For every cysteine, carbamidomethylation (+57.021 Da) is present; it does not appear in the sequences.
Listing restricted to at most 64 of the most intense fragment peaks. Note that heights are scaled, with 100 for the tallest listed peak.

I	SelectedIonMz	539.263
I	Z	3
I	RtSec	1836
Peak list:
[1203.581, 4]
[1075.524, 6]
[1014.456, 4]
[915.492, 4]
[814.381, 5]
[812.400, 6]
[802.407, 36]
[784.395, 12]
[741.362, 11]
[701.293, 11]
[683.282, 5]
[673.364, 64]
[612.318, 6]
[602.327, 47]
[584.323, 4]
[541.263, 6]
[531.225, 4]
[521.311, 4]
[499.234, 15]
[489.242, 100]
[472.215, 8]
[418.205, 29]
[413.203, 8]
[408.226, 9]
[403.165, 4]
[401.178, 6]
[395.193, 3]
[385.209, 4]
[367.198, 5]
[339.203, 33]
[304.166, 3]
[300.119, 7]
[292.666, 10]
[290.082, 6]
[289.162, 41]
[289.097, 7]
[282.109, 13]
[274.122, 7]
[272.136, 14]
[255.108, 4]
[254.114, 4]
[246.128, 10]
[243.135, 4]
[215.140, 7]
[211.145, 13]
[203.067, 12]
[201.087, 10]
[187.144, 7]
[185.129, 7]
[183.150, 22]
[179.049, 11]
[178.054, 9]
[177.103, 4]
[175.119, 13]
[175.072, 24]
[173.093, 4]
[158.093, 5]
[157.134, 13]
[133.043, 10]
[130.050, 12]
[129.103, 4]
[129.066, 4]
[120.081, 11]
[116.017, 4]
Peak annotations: [(175.119, "y1"), (289.162, "y2"), (418.205, "y3"), (489.242, "y4"), (602.327, "y5"), (673.364, "y6"), (802.407, "y7"), (915.492, "y8"), (1075.524, "y9"), (1203.581, "y10"), (203.067, "b2"), (300.119, "b3"), (413.203, "b4"), (541.263, "b5"), (701.293, "b6"), (814.381, "b7"), (1014.456, "b9"), (158.093, "y1-NH3"), (272.136, "y2-NH3"), (401.178, "y3-NH3"), (472.215, "y4-NH3"), (784.395, "y7-H2O"), (282.109, "b3-H2O"), (395.193, "b4-H2O"), (683.282, "b6-H2O"), (175.072, "a2"), (385.209, "a4"), (157.134, "internal AI-CO"), (173.093, "internal Q(+0.98)A-CO"), (183.150, "internal PI-CO"), (185.129, "internal AI"), (201.087, "internal Q(+0.98)A"), (211.145, "internal PI"), (215.140, "internal IQ(+0.98)-CO"), (243.135, "internal IQ(+0.98)"), (246.128, "internal CI-CO"), (274.122, "internal CI"), (289.097, "internal QC"), (339.203, "internal PIQ"), (403.165, "internal CIQ(+0.98)"), (499.234, "internal PIQC"), (531.225, "internal QCIQ(+0.98)"), (612.318, "internal PIQCI"), (741.362, "internal PIQCIQ(+0.98)"), (133.043, "imm(C(cam))")]
Interpretation: DSPIQCIQ(+0.98)AIAENR, confident
Formula: C66H110N20O25S | Theoretical neutral mass: 1614.7672 Da | Measured neutral mass: 1614.767 Da

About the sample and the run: Source organism: Homo sapiens. Recorded for this sample: material: sputum. Enzyme: trypsin. Acquisition was done on Q Exactive HF.